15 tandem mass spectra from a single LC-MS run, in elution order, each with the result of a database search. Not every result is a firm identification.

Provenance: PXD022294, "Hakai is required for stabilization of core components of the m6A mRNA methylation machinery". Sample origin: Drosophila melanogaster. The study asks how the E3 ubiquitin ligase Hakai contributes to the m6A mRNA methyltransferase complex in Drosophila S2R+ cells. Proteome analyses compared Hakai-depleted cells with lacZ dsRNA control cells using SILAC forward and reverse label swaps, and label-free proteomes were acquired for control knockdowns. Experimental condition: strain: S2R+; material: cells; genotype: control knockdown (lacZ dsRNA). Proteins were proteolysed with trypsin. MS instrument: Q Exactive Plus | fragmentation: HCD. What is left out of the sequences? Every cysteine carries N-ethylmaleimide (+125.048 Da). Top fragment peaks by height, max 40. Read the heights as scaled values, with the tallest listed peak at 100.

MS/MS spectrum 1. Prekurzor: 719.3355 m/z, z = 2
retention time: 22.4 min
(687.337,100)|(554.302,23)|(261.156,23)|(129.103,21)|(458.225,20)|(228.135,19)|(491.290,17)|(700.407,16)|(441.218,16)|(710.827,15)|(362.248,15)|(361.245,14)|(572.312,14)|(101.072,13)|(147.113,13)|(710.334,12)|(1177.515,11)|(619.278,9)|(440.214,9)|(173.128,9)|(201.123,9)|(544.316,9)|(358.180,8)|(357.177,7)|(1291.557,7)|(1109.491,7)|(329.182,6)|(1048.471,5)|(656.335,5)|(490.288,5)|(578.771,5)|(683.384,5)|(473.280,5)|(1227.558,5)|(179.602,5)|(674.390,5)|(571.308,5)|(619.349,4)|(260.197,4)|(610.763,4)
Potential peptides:
* SLQESM[Oxidation]REAENK (prob. 0.99)
Peak identities:
imm. Q: 101.072
y1-H2O: 129.103
y1: 147.113
a2: 173.128
b2: 201.123
y2: 261.156
b3: 329.182
b4-H2O: 440.214
b4: 458.225
y10-NH3²⁺: 610.763
y10²⁺: 619.278
p-CH4SO²⁺: 687.337
p-H2O²⁺: 710.334
p-NH3²⁺: 710.827
b9: 1048.471
y9: 1109.491
b10: 1177.515
b11-CH4SO: 1227.558
b11: 1291.557

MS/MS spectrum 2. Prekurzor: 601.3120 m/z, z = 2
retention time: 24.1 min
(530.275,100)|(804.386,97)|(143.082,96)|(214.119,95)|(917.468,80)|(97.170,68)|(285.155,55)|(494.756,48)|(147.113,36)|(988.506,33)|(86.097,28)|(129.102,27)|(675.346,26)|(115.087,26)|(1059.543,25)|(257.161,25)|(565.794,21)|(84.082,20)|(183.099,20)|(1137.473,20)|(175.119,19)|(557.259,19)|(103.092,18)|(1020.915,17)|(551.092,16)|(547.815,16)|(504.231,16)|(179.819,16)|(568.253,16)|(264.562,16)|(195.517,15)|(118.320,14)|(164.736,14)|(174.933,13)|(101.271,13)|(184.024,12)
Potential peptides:
* AAAALEENERK (prob. 0.99)
Peak identities:
imm. K-NH3: 84.082
imm. L/I: 86.097
a2: 115.087
y1-H2O: 129.102
b2: 143.082
y1: 147.113
b3: 214.119
a4: 257.161
b4: 285.155
y8²⁺: 494.756
y9²⁺: 530.275
y10²⁺: 565.794
y5: 675.346
y6: 804.386
y7: 917.468
y8: 988.506
y9: 1059.543

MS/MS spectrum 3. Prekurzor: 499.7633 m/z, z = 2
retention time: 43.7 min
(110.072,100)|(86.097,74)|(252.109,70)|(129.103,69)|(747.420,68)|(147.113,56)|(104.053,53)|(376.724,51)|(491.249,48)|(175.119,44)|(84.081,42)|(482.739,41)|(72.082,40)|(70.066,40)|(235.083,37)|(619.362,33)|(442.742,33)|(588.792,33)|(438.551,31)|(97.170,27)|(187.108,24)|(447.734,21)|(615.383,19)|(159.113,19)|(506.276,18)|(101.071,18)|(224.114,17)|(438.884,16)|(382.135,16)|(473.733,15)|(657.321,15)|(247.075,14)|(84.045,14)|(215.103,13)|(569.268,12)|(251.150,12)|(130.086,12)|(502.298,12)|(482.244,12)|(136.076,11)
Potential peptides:
* NHQLTMVR (prob. 0.99)
Peak identities:
imm. V: 72.082
imm. Q-NH3: 84.045
imm. L/I: 86.097
imm. Q: 101.071
imm. M: 104.053
imm. H: 110.072
y1: 175.119
a2: 224.114
b2-NH3: 235.083
b2: 252.109
y7²⁺: 442.742
p-NH3²⁺: 491.249
y4: 506.276
y5: 619.362
y6: 747.420

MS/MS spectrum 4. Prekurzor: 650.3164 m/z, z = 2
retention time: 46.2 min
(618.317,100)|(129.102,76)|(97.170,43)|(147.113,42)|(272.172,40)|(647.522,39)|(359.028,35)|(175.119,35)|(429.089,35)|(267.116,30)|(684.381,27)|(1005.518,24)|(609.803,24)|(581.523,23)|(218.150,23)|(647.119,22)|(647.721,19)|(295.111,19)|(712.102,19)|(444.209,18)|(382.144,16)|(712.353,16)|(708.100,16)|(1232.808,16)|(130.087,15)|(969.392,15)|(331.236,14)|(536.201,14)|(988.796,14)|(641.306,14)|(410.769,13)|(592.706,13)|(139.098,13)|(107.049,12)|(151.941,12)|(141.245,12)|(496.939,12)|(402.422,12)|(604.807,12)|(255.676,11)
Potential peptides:
* M[Oxidation]FSEKDSQLAK (prob. 0.99)
Peak identities:
y1-H2O: 129.102
y1-NH3: 130.087
y1: 147.113
y2: 218.150
a2: 267.116
b2: 295.111
y3: 331.236
b3: 382.144
internal DSQL: 444.209
p-CH4SO²⁺: 618.317
p-H2O²⁺: 641.306
b8: 969.392
y9: 1005.518

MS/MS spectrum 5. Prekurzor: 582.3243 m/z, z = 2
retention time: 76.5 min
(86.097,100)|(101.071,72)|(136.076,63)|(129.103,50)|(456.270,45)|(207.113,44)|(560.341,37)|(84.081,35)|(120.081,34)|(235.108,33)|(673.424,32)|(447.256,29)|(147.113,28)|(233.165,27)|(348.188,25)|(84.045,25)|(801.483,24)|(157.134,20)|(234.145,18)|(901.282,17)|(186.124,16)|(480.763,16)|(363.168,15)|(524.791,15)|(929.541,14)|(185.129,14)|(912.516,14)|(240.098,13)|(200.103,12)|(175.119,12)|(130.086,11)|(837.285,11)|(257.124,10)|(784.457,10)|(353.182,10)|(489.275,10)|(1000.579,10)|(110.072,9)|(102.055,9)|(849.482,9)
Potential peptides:
* YAQQILVNSK (prob. 0.99)
Peak identities:
imm. Q-NH3: 84.045
imm. K-NH3: 84.081
imm. L/I: 86.097
imm. Q: 101.071
y1-H2O: 129.103
y1-NH3: 130.086
imm. Y: 136.076
y1: 147.113
internal AQ: 200.103
a2: 207.113
y2: 234.145
b2: 235.108
internal QQ: 257.124
y3: 348.188
b3: 363.168
y4: 447.256
y8-H2O²⁺: 456.270
y5: 560.341
y6: 673.424
y7-NH3: 784.457
y7: 801.483
y8-NH3: 912.516
y8: 929.541
y9: 1000.579

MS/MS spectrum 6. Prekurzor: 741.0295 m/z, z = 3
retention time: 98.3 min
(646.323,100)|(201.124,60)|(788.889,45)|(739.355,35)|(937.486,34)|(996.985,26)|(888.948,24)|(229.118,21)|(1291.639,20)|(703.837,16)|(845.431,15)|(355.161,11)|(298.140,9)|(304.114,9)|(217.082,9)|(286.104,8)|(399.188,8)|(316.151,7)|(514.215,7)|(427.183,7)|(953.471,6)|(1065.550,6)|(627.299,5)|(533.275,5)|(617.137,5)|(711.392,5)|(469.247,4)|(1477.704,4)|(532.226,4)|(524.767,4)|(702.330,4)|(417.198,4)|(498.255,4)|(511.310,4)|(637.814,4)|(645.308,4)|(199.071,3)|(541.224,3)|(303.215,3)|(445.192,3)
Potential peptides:
* DISESLVADPEQPEAEAHRK (prob. 0.99)
Peak identities:
internal SE-H2O: 199.071
a2: 201.124
internal SE: 217.082
b2: 229.118
internal SES-H2O: 286.104
b3-H2O: 298.140
y2: 303.215
internal SES: 304.114
b3: 316.151
internal PEQ: 355.161
a4: 417.198
b4-H2O: 427.183
b4: 445.192
y8²⁺: 469.247
y4: 511.310
b5-H2O: 514.215
y9-NH3²⁺: 524.767
b5: 532.226
y9²⁺: 533.275
b6-H2O: 627.299
y11-NH3²⁺: 637.814
b6: 645.308
y11²⁺: 646.323
y12²⁺: 703.837
y6: 711.392
y13²⁺: 739.355
y14²⁺: 788.889
y15²⁺: 845.431
y16²⁺: 888.948
y8: 937.486
y17²⁺: 953.471
y18²⁺: 996.985
y9: 1065.550
y11: 1291.639
y13: 1477.704

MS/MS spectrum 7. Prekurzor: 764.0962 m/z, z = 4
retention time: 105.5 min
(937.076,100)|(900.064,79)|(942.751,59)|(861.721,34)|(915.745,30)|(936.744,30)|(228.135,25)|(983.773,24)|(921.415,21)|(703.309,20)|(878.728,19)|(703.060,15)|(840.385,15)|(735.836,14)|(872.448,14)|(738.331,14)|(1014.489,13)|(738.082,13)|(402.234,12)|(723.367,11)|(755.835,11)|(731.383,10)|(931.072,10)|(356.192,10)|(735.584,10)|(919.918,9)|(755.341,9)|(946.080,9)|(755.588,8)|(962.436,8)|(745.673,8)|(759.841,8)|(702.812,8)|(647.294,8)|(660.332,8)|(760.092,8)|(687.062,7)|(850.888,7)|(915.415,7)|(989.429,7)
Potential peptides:
* NLQDGYQHM[Oxidation]LHYRHDDGSFSSFGPTK (prob. 0.90)
Peak identities:
b2: 228.135
b3: 356.192
y4: 402.234
y7: 723.367
y25⁴⁺: 735.584
y25⁴⁺ isotope: 735.836
y19³⁺: 745.673
p-NH3⁴⁺: 759.841
p-NH3⁴⁺ isotope: 760.092
y15²⁺: 850.888
y22³⁺: 861.721
y23³⁺: 900.064
y24³⁺: 942.751
y10: 1014.489

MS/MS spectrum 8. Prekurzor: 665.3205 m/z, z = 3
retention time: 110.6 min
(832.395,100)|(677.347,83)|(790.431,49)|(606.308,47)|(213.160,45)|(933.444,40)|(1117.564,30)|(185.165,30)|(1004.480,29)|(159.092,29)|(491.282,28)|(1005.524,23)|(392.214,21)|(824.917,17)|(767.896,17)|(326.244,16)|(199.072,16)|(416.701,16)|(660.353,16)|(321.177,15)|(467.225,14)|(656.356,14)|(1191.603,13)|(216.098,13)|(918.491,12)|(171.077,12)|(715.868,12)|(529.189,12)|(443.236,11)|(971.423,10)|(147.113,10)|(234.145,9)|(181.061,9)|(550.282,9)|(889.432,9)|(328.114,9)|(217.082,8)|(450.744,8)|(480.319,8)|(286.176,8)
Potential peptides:
* ESENSQKWSQLADVASSK (prob. 0.99)
Peak identities:
y1: 147.113
imm. W: 159.092
b2-H2O: 199.072
internal SQ: 216.098
b2: 217.082
y2: 234.145
y3: 321.177
b3-H2O: 328.114
y4: 392.214
y9-H2O²⁺: 450.744
y5: 491.282
b5-H2O: 529.189
y15³⁺: 550.282
y6: 606.308
y12²⁺: 660.353
y7: 677.347
y13-NH3²⁺: 715.868
y14²⁺: 767.896
y8: 790.431
y15²⁺: 824.917
y16²⁺: 889.432
y9: 918.491
b8-H2O: 971.423
y10: 1005.524
y11: 1191.603
Probable co-eluting peptide: IVLATPEYPNGR/2 at m/z 665.36, with b2 213.160, b3 326.244, y4 443.236, y7 832.395, y8 933.444, y9 1004.480, y10 1117.564

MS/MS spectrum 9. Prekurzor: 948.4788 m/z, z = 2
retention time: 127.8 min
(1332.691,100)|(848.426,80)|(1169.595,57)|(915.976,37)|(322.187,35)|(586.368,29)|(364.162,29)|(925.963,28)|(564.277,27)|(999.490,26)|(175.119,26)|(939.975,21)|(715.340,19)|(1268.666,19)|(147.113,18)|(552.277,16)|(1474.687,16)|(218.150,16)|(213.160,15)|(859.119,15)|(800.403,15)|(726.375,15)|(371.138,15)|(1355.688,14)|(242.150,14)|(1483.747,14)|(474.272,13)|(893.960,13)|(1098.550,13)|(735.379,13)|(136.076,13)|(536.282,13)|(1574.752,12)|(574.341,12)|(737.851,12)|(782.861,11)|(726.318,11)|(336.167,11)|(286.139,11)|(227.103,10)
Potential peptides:
* SLPEHPAFQSTDGIGALR (prob. 0.90)
Peak identities:
y1: 175.119
internal IGA: 242.150
internal DGI: 286.139
internal PEH: 364.162
a5: 536.282
b5: 564.277
y6: 586.368
y14-H2O²⁺: 726.375
y14²⁺: 735.379
y16²⁺: 848.426
p-NH3²⁺: 939.975
y13: 1332.691

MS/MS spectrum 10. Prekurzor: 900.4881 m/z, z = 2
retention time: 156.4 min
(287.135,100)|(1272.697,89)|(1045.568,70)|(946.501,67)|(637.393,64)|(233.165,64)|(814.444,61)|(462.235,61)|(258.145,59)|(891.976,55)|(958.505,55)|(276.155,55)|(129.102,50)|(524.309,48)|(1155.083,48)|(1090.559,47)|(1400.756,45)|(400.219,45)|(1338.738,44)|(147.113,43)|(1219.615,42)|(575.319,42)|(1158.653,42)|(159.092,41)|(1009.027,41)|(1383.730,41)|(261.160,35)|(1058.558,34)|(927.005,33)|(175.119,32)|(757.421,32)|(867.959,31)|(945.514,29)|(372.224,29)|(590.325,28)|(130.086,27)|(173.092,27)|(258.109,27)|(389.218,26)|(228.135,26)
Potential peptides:
* TANLQNLVNKELWEK (prob. 0.99)
Peak identities:
y1-H2O: 129.102
y1-NH3: 130.086
y1: 147.113
imm. W: 159.092
b2: 173.092
internal NL: 228.135
y2-H2O: 258.145
y2: 276.155
b3: 287.135
a4: 372.224
b4: 400.219
y3: 462.235
y4: 575.319
y12²⁺: 757.421
y13²⁺: 814.444
p-NH3²⁺: 891.976
y7: 946.501
y8: 1045.568
y9: 1158.653
y10: 1272.697
b12: 1338.738
y11-NH3: 1383.730
y11: 1400.756

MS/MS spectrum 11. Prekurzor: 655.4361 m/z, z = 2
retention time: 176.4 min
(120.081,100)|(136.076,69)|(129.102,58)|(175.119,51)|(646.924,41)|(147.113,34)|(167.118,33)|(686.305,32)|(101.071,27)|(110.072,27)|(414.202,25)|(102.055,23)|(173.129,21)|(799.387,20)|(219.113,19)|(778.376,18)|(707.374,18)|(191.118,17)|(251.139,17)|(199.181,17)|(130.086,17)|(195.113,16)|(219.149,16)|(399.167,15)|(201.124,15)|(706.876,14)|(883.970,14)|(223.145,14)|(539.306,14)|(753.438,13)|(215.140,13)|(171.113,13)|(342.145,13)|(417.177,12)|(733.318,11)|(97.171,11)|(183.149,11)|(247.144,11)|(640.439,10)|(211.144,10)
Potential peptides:
* RLLLLNSVLLR (prob. 0.60)
Peak identities:
y1: 175.119
p-NH3²⁺: 646.924

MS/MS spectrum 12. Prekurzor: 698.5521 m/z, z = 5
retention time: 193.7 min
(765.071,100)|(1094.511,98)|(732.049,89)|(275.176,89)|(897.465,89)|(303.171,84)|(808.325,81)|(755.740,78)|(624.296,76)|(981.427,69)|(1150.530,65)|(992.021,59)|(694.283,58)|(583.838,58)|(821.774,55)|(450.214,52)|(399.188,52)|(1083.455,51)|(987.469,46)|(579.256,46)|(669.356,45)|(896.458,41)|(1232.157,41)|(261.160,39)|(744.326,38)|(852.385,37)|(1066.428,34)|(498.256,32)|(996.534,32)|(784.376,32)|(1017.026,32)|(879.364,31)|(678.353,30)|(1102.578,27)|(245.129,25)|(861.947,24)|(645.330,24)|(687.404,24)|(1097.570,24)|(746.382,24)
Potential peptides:
* IFGIDNVSGKHHWQLHLPNVIGFANDEQM[Oxidation]R (prob. 0.90)
Peak identities:
b2: 261.160
y3: 450.214
y4: 579.256
y5: 694.283
b19³⁺: 732.049
y6-CH4SO: 744.326
b13²⁺: 746.382
b20³⁺: 765.071
y6: 808.325
b22³⁺: 821.774
y7: 879.364
b17²⁺: 992.021
y9-NH3: 1066.428
y9: 1083.455
b19²⁺: 1097.570
b22²⁺: 1232.157

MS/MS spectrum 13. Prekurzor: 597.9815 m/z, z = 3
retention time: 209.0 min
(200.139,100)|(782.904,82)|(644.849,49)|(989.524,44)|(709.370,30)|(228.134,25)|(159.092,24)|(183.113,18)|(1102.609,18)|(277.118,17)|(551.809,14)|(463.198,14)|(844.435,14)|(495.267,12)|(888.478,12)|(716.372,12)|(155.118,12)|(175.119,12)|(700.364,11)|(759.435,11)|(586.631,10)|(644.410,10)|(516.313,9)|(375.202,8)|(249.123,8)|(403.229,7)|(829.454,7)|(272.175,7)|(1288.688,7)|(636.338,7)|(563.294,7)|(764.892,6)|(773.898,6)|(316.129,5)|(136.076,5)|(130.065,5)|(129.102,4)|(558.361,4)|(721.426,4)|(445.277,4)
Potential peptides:
* NLFEWLTEDKIVER (prob. 0.99)
Peak identities:
imm. W: 159.092
y1: 175.119
a2: 200.139
b2: 228.134
internal FE-CO: 249.123
internal FE: 277.118
internal EW: 316.129
b3: 375.202
y3: 403.229
internal FEW: 463.198
y8²⁺: 495.267
y4: 516.313
y9²⁺: 551.809
y10-NH3²⁺: 636.338
y5: 644.410
y10²⁺: 644.849
y11-H2O²⁺: 700.364
y11²⁺: 709.370
y6: 759.435
y12-H2O²⁺: 773.898
y12²⁺: 782.904
y7: 888.478
y8: 989.524
y9: 1102.609
y10: 1288.688

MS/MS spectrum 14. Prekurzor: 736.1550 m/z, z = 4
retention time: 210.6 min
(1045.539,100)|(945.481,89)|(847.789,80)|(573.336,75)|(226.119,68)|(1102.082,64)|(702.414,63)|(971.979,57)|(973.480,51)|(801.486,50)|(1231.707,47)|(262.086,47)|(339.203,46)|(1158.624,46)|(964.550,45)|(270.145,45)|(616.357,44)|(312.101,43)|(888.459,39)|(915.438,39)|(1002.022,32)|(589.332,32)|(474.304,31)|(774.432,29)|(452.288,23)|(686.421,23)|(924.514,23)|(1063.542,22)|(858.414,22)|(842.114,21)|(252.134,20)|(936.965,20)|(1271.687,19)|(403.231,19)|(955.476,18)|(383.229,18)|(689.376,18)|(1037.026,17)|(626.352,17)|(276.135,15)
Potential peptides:
* VTSLPQILSINCGLNNEKDITFLKR (prob. 0.90)
Peak identities:
b3-H2O: 270.145
internal LPQ: 339.203
b4-H2O: 383.229
internal LPQI: 452.288
b6: 626.352
y11²⁺: 689.376
y13²⁺: 774.432
y21³⁺: 847.789
y14²⁺: 888.459
y15-NH3²⁺: 936.965
y15²⁺: 945.481
y16²⁺: 1002.022
y17-NH3²⁺: 1037.026
y17²⁺: 1045.539
y18²⁺: 1102.082
y19²⁺: 1158.624

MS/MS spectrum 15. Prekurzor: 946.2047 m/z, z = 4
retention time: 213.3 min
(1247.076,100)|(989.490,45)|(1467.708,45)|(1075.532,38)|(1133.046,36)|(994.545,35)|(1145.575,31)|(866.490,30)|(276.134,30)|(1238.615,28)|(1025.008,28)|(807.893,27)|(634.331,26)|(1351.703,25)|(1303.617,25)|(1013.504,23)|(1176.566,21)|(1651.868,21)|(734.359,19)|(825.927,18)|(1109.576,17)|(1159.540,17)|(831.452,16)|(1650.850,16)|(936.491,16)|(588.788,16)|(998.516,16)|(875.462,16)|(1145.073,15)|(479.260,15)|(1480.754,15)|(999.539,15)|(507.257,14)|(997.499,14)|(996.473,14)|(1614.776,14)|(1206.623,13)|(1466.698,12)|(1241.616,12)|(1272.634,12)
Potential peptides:
* QKPAAPSGFEYICDTACVDALLEDQPGKYFVR (prob. 0.90)
Peak identities:
b5-NH3: 479.260
b10²⁺: 507.257
b11²⁺: 588.788
y14²⁺: 825.927
y7: 866.490
y15²⁺: 875.462
y16²⁺: 989.490
y8: 994.545
b10-NH3: 996.473
b10: 1013.504
y17²⁺: 1025.008
y18²⁺: 1075.532
y9: 1109.576
y19²⁺: 1133.046
b11-NH3: 1159.540
b11: 1176.566
y10: 1238.615
y20²⁺: 1247.076
b12-NH3: 1272.634
y21²⁺: 1303.617
y11: 1351.703
y14: 1650.850